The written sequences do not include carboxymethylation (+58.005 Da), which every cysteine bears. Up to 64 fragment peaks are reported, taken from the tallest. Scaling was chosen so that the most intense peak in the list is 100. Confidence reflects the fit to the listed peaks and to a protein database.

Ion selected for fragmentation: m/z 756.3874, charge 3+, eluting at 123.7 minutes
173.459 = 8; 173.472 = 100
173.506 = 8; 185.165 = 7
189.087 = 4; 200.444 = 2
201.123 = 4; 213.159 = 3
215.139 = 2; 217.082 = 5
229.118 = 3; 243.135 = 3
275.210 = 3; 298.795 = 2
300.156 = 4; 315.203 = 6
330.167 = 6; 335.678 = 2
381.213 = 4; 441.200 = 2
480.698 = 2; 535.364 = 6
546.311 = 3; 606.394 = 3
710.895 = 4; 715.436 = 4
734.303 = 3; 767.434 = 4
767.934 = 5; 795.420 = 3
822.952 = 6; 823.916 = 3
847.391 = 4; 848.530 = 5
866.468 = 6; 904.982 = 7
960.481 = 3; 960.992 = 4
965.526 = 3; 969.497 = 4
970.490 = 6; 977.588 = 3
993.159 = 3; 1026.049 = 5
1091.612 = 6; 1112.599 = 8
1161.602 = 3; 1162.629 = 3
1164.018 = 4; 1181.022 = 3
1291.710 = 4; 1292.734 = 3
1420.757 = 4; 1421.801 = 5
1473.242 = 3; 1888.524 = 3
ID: TDLEM[+15.9949]QIESLNEELAFLKK [near certain]
Calculated mass: 2266.1403 Da; Backbone bonds with an ion: 12 of 18; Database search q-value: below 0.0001; Precursor neutral mass: 2266.140 Da; Stretches of unproven order: T1-D2, M5-Q6, S9-L10, E13-L14, F16-L17
Fragment annotation: 275.210 is y2, 535.364 is y4, 606.394 is y5, 848.530 is y7, 977.588 is y8, 1091.612 is y9, 546.311 is y9++, 1291.710 is y11, 1420.757 is y12, 710.895 is y12++, 767.434 is y13++, 904.982 is y15++, 969.497 is y16++, 1026.049 is y17++, 217.082 is b2, 330.167 is b3, 734.303 is b6, 847.391 is b7, 822.952 is y14-NH3++, 960.481 is y16-H2O++, 960.992 is y16-NH3++, 441.200 is b4-H2O, 189.087 is a2, 767.934 is y13++ iso1

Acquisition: The sample was prepared from Sus scrofa. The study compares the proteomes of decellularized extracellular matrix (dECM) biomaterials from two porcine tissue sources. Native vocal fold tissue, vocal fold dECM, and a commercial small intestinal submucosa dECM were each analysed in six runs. The proteins had been digested by trypsin. MS/MS acquired on Orbitrap Fusion.